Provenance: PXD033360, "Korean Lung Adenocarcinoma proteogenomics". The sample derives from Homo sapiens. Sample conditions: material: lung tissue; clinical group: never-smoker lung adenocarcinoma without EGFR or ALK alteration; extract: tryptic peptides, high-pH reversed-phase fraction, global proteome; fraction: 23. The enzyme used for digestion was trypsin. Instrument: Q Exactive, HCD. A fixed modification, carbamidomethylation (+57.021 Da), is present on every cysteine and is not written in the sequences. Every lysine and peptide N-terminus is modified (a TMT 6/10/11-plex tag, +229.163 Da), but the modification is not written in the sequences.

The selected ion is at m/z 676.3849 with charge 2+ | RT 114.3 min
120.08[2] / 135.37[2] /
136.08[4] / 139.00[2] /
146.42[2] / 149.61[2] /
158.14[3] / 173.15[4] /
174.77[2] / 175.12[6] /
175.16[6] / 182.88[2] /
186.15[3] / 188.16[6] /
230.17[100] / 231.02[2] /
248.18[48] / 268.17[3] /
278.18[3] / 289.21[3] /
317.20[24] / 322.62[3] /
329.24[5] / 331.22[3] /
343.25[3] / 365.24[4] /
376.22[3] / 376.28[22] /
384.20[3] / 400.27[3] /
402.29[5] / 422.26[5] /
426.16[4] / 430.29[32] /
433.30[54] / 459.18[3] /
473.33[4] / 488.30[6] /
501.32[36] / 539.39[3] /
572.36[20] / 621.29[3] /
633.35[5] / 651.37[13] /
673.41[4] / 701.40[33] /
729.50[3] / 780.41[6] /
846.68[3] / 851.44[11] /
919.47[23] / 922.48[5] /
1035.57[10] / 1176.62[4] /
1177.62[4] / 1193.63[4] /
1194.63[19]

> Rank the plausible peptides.
SLAAQM(ox)EK, almost certain

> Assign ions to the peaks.
376.28,y1
780.41,y4
851.44,y5
922.48,y6
1035.57,y7
317.20,b1
430.29,b2
501.32,b3
572.36,b4
289.21,a1
402.29,a2
473.33,a3
230.17,whole tag

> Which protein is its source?
CWF19-like protein 2 (CWF19L2, Q2TBE0), residues 667 to 674.

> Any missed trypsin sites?
Zero missed sites.

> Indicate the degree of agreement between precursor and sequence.
Taking 676.3864 as the calculated m/z, the error equals -2.2 ppm.